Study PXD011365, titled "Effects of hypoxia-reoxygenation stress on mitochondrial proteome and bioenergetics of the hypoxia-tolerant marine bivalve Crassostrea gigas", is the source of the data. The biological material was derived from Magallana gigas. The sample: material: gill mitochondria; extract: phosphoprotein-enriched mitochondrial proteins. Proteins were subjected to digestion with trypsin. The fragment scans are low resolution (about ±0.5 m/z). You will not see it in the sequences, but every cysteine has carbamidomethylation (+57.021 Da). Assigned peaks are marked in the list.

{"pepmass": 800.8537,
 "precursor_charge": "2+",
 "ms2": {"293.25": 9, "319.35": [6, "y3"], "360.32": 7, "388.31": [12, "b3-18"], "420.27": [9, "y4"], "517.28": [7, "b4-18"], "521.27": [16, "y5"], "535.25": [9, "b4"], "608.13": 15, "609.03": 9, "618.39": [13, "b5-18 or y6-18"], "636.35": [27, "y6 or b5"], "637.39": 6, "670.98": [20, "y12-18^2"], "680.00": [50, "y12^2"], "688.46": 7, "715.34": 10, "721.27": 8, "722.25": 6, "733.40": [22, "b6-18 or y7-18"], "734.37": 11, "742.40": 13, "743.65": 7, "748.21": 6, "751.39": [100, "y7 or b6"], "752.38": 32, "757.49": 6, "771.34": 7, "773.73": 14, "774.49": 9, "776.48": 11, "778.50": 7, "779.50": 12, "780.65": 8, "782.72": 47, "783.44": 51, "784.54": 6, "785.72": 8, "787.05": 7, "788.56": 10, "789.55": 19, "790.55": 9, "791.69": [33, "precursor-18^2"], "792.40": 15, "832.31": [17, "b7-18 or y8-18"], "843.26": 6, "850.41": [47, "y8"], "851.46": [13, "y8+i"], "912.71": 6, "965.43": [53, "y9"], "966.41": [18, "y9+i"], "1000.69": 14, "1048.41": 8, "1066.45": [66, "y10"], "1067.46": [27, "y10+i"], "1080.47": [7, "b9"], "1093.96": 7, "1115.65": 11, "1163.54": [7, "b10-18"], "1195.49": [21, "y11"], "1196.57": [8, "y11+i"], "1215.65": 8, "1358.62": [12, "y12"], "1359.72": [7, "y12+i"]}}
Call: ELYETDVDDTTSGR
Certainty: high
Molecular formula: C65H101N17O30
Monoisotopic mass: 1599.6900 Da
Cleavages seen: 8 of 13
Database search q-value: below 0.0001
Source protein: Tetratricopeptide repeat protein 7B (CGI_10017101, K1R4W2)
Measured neutral mass: 1599.693 Da
Residues whose order the peaks leave open: E1-L2, V7-D9, S12-R14